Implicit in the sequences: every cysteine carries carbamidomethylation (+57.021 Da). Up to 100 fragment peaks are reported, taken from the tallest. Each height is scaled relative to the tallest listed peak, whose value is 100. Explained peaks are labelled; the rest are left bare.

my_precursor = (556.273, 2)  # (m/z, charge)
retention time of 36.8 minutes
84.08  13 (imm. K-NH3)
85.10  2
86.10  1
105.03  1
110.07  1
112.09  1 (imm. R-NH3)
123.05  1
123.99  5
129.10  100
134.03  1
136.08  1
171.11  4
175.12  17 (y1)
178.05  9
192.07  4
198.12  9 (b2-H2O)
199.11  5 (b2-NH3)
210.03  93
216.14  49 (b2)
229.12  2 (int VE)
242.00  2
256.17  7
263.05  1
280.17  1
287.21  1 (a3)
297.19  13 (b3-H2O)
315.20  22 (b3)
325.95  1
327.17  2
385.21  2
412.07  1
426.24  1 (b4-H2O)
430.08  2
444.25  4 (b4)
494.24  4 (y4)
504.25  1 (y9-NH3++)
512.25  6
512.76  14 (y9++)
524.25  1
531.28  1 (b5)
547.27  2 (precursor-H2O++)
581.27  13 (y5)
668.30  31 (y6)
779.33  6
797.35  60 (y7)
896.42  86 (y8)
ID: SKVESSGFDR 99%
Formula: C46H74N14O18
Theoretical neutral mass: 1110.5306 Da
Bonds covered: 7 of 9
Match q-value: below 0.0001
Precursor neutral mass: 1110.531 Da

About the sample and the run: Protease used: trypsin. Spectra from Q Exactive.